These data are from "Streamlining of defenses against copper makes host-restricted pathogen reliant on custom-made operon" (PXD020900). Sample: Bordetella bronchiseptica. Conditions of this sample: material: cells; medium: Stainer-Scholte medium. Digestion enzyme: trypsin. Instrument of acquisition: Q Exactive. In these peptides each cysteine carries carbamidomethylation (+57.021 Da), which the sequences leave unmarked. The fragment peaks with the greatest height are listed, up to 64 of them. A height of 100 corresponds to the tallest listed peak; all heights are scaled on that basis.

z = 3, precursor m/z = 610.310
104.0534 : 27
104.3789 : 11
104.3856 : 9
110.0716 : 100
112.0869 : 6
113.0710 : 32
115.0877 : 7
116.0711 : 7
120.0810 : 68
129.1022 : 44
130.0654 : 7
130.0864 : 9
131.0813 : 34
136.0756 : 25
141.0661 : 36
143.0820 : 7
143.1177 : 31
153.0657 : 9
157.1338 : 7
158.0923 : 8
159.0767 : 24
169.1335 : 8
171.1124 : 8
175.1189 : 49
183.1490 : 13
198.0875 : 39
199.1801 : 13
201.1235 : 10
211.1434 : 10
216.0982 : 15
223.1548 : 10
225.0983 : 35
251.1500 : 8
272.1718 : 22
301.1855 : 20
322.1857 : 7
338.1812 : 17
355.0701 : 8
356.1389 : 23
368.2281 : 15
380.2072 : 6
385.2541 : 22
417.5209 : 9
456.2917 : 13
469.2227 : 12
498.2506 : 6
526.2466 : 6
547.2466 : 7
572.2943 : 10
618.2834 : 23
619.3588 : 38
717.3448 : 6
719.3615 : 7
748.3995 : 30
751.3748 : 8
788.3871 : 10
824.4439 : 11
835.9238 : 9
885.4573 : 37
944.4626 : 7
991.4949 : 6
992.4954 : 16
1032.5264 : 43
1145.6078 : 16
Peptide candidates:
1) GTGLMSHIFHEYAPLR: high, 99%
Mods: none | Molecular formula: C83H125N23O22S | Bonds covered: 11 of 15 | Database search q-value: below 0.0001 | Observed mass: 1827.908 Da | Stretches of unproven order: G1-T2, L4-S6, P14-L15
Annotation:
| m/z | ion |
|---|---|
| 110.0716 | immonium H |
| 120.0810 | immonium F |
| 175.1189 | y1 |
| 1032.5264 | y8 |
| 198.0875 | b3-18 |
| 619.3588 | y5 |
| 885.4573 | y7 |
| 141.0661 | b2-18 |
| 225.0983 | int. SH |
| 131.0813 | a2 |
| 143.1177 | int. GL-28 |
| 748.3995 | y6 |
| 104.0534 | immonium M |
| 136.0756 | immonium Y |
| 159.0767 | b2 |
| 356.1389 | int. MSH |
| 385.2541 | y3 |
| 338.1812 | int. SHI |
| 1145.6078 | y9 |
| 368.2281 | y3-17 |
| 216.0982 | b3 |
| 456.2917 | y4 |
| 183.1490 | int. PL-28 |
| 469.2227 | int. LMSH |
| 223.1548 | int. HI-28 |
| 211.1434 | int. PL |
| 835.9238 | y14(2+) |
| 171.1124 | int. GL |
| 158.0923 | y1-17 |
| 251.1500 | int. HI |
| 547.2466 | b6 |
| 944.4626 | b9 |
| 112.0869 | immonium R-17 |